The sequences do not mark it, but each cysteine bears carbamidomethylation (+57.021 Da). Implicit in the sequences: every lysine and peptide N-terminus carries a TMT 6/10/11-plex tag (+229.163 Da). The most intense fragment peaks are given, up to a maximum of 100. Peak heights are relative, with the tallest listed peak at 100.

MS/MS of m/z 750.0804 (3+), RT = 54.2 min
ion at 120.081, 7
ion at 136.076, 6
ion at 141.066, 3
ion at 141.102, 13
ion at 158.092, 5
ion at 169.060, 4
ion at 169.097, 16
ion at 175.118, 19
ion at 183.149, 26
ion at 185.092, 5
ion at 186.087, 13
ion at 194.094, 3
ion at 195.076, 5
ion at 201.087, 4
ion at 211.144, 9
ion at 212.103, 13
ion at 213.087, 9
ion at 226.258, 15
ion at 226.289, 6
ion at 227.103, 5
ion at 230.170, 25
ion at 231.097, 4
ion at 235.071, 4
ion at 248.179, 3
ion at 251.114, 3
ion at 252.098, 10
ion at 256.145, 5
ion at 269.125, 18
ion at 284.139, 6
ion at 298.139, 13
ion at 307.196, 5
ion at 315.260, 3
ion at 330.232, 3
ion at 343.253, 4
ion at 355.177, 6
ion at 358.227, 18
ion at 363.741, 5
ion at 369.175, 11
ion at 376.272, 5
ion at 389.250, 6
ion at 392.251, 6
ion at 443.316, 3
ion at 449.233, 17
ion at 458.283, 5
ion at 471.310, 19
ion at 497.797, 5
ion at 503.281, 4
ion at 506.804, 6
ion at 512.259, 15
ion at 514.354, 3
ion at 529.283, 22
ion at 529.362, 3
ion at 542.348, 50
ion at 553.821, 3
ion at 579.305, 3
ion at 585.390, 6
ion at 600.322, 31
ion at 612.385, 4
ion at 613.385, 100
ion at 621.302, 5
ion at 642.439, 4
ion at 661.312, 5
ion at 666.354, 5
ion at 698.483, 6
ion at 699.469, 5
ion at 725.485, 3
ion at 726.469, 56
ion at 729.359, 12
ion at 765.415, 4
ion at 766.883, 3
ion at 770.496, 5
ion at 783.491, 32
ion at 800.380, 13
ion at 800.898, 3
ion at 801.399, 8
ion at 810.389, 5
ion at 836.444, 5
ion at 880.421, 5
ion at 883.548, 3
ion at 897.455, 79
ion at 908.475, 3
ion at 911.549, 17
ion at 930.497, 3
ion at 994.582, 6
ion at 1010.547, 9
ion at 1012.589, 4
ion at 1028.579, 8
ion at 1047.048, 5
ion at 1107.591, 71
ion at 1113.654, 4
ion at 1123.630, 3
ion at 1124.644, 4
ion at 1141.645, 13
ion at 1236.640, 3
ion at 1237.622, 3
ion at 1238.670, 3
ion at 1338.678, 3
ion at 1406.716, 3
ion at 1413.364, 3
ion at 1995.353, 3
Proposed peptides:
1. QLAALGQTEPLPAEAPWAR	0.99
Mods: only the fixed ones; Chemical formula: C99[13C]4H163N26[15N]O29; Mass error: -0.9 ppm; Bond coverage: 15 of 18; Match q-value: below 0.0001; Protein: Rho guanine nucleotide exchange factor 2 (ARHGEF2, Q92974); Measured neutral mass: 2247.219 Da; Order not shown by the fragments: P12-A13, P16-A18
Marked peaks: 175.118 y1, 529.283 y4, 600.322 y5, 729.359 y6, 897.455 y8, 449.233 y8++, 1010.547 y9, 1107.591 y10, 1236.640 y11, 358.227 b1, 471.310 b2, 542.348 b3, 613.385 b4, 726.469 b5, 783.491 b6, 911.549 b7, 1012.589 b8, 1141.645 b9, 158.092 y1-NH3, 512.259 y4-NH3, 880.421 y8-NH3, 994.582 b8-H2O, 1123.630 b9-H2O, 330.232 a1, 443.316 a2, 514.354 a3, 585.390 a4, 883.548 a7, 141.102 PA-CO internal, 169.097 PA internal, 183.149 PL-CO internal, 186.087 GQ internal, 201.087 AE internal, 211.144 PL internal, 213.087 TE-H2O internal, 227.103 EP internal, 231.097 TE internal, 256.145 PW-CO internal, 284.139 PW internal, 298.139 PAE internal, 355.177 APW internal, 369.175 PAEA internal, 230.170 cleaved tag

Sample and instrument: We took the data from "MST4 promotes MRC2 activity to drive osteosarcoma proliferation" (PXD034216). Taxonomy: Homo sapiens. Sample details: strain: SaOS-2; material: osteosarcoma cells; tmt mix: MST4 overexpression and empty vector control, three replicates each. Peptides were generated by digestion with trypsin. Instrument used: Orbitrap Fusion. Fragmentation used: HCD.